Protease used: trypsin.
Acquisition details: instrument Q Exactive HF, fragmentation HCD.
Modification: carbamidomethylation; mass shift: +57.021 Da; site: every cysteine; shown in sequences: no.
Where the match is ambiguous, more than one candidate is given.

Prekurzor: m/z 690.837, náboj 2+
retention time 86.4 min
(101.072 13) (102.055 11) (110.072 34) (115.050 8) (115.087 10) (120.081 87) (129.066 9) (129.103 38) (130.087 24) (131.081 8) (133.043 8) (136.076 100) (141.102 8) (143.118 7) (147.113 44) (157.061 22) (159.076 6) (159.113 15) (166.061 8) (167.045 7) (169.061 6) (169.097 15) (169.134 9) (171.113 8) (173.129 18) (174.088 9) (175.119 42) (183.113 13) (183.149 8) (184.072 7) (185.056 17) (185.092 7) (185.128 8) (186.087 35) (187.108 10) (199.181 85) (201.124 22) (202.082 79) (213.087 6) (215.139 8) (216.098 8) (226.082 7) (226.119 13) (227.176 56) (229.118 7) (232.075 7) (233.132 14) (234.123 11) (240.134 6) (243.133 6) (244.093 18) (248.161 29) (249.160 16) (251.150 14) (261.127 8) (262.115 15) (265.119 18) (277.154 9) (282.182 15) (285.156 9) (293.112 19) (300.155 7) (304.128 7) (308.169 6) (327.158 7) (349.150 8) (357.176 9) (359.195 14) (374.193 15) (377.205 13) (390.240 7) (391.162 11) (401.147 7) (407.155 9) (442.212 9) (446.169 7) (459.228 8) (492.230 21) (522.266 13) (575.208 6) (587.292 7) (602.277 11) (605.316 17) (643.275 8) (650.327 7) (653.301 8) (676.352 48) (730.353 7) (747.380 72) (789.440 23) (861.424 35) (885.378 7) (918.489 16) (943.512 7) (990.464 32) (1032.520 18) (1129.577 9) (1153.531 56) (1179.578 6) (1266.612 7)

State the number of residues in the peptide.
Peptide length = 12 residues.

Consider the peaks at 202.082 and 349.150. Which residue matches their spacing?
The interval measures 147.068 and matches phenylalanine (F), residue mass 147.068.

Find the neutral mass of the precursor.
The value is 1379.659 Da, the product of (m/z − 1.00728) and 2.

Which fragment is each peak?
ion	m/z
y1 +K	147.11
y2 +T	248.16
y3 +E	377.21
y4 +D	492.23
y5 +L	605.32
y6 +A	676.35
y7 +I	789.44
y8 +E	918.49
y9 +N	1032.52
y10 +F	1179.58
b2 +SN	202.08
b3 +F	349.15
y1-H2O	129.10
y1-NH3	130.09
y3-H2O	359.20
b2-H2O	184.07
b2-NH3	185.06
b4-NH3	446.17
b5-NH3	575.21
a2	174.09
int(ALD)	300.16
int(NEI)	357.18
int(FNE)	391.16
imm. E	102.06
imm. F	120.08

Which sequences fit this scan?
SNFNEIALDETK (confidence 0.99)

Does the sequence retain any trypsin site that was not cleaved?
No.

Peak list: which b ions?
b2 and b3.

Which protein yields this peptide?
Protein disulfide-isomerase 1 (pdi-1, Q17967, Caenorhabditis elegans), residues 371 to 382.